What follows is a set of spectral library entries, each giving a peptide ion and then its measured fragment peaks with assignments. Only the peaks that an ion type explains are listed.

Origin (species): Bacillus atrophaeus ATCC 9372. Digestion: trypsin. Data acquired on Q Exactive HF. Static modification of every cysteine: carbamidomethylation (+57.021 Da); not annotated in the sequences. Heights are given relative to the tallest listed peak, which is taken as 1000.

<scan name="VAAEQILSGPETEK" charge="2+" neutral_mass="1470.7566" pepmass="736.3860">
<mz>129.102 143.082 143.117 147.112 171.112 173.092 201.087 240.096 242.149 258.108 272.124 329.144 343.197 353.182 371.194 377.203 400.182 442.229 499.251 542.289 603.297 612.337 660.318 729.334 747.350 860.434 973.519 1084.548 1101.577 1230.629</mz>
<intensity>116 53 151 128 460 56 221 53 322 140 78 231 71 91 166 107 119 73 163 52 198 115 545 71 865 1000 560 198 243 161</intensity>
<label>"y1-H2O+" "int AA" "a2+" "y1+" "b2+" "int AE-CO" "int AE" "int EQ-H2O" "b3+" "int EQ" "int AAE" "int AEQ" "a4+" "b4-H2O+" "b4+" "y3+" "int AAEQ" "int AEQI" "b5+" "y10-H2O++" "y5+" "b6+" "y6+" "y7-H2O+" "y7+" "y8+" "y9+" "y10-NH3+" "y10+" "y11+"</label>
</scan>
Confidence in the match: 99%

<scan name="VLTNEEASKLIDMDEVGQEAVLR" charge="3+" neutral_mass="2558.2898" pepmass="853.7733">
<mz>185.164 213.159 245.076 288.202 458.305 587.352 715.412 755.398 772.430 871.496 972.491 1000.538 1068.551 1085.568 1115.562 1123.537 1165.559 1174.081 1198.661 1246.613 1361.628 1474.725 1587.794</mz>
<intensity>297 211 66 107 147 152 121 85 1000 287 70 158 68 75 222 79 92 210 70 171 263 120 69</intensity>
<label>"a2+" "b2+" "int DE" "y2+" "y4+" "y5+" "y6+" "y7-NH3+" "y7+" "y8+" "b9+" "y9+" "b10-NH3+" "b10+" "y10+" "y20++" "y21-NH3++" "y21++" "b11+" "y11+" "y12+" "y13+" "y14+"</label>
</scan>
Confidence in the match: 99%